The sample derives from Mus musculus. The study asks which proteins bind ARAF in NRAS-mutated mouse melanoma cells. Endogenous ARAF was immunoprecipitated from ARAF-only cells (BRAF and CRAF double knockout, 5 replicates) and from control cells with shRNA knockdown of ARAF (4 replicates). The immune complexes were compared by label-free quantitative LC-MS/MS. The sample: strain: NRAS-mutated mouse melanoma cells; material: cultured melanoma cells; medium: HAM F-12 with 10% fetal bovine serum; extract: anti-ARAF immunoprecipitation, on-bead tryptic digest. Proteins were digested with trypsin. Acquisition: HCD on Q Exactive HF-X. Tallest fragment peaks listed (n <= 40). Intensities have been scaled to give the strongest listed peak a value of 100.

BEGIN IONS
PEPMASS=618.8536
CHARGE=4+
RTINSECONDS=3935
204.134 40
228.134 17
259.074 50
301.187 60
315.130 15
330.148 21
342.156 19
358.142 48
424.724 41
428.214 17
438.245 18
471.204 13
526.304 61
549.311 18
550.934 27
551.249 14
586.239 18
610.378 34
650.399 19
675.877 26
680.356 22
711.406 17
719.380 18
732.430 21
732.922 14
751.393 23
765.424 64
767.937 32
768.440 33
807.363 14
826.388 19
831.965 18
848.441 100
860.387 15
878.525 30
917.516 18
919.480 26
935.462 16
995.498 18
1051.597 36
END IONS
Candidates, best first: {"INEAIVAVQAIIADPKTDHRLGK": "probable, 90%"}
Modifications: none | Mass error: -0.3 ppm | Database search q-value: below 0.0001 | Protein match: RNA transcription, translation and transport factor protein (RTRAF, Q9CQE8) | Position in protein: 219-241 | Species: Mus musculus | Measured neutral mass: 2471.385 Da
Ion assignments: 204.134 [y2+], 228.134 [b2+], 315.130 [internal NEA], 428.214 [b4+], 526.304 [y9++], 610.378 [y5+], 675.877 [y12++], 711.406 [b7+], 767.937 [y14++], 768.440 [y14++ iso1], 831.965 [y15++], 1051.597 [y9+]
Probable second peptide in the scan: KDWYDVKAPAMFNIR, 3+, precursor 618.65. Ions: 549.311 [y4+], 680.356 [y5+], 751.393 [y6+], 807.363 [b6+], 848.441 [y7+], 919.480 [y8+], 935.462 [b7+]